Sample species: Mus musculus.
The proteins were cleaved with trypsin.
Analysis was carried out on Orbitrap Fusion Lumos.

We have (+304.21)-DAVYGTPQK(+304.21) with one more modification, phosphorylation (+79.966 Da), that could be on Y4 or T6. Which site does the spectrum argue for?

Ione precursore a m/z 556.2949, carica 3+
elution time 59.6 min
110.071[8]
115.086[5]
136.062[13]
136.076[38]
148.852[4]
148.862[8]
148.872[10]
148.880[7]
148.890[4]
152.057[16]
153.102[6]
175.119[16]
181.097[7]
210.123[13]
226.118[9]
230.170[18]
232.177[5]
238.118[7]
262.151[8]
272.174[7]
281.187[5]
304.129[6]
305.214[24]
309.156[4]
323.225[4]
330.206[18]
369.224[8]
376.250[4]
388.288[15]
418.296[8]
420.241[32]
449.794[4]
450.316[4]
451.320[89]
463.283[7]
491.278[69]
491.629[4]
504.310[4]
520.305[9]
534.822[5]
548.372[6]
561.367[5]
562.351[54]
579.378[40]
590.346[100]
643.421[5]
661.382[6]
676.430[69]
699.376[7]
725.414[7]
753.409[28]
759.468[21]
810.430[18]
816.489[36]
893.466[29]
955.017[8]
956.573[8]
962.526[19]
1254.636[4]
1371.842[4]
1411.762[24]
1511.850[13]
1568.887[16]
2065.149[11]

Site: T6. Peptide: (+304.21)-DAVYGT(+79.97)PQK(+304.21). The observation of b(4) at 753.409 and b(5) at 810.430 is consistent with T6 and inconsistent with Y4.

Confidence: 0.99
Matched peaks:
  136.076 Y immonium
  226.118 int(PQ)
  305.214 cleaved tag
  330.206 y(3)-NH3^2
  420.241 b(1)
  451.320 y(1)
  463.283 a(2)
  491.278 b(2)
  561.367 y(2)-H2O
  562.351 a(3)
  579.378 y(2)
  590.346 b(3)
  676.430 y(3)
  725.414 a(4)
  753.409 b(4)
  759.468 y(4)-H3PO4
  810.430 b(5)
  816.489 y(5)-H3PO4
  893.466 b(6)-H3PO4